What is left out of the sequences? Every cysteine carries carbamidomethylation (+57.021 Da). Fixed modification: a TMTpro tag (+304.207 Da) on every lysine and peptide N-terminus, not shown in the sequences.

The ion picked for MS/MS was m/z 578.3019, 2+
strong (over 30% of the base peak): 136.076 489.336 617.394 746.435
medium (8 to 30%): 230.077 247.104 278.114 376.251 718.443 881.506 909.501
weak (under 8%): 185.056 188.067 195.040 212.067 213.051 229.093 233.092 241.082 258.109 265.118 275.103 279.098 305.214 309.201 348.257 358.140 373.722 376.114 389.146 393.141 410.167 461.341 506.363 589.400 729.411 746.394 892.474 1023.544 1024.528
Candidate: ALQEYNN 99%
Modified residues: only the fixed ones | Elemental formula: C44[13C]7H79N11[15N]2O17 | Calculated mass: 1154.5892 Da | Precursor mass error: +0.0 ppm | Explained intensity: 86% | Cleavages seen: 6 of 6 | Precursor neutral mass: 1154.589 Da | Residues the ladder does not order: none
Peak identities: 247.104: y2 +NN, 410.167: y3 +Y, 376.251: b1 +A, 489.336: b2 +L, 617.394: b3 +Q, 746.435: b4 +E, 909.501: b5 +Y, 1023.544: b6 +N, 229.093: y2-H2O, 230.077: y2-NH3, 393.141: y3-NH3, 729.411: b4-NH3, 892.474: b5-NH3, 348.257: a1, 461.341: a2, 589.400: a3, 718.443: a4, 881.506: a5, 258.109: internal QE, 278.114: internal YN, 136.076: immonium Y, 305.214: whole tag

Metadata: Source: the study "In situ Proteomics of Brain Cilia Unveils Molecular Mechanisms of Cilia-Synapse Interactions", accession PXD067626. organism=Mus musculus. Sample details: extract: streptavidin-enriched biotinylated proteins; fraction: fraction 2. Digestion enzyme: trypsin. Fragmentation by HCD.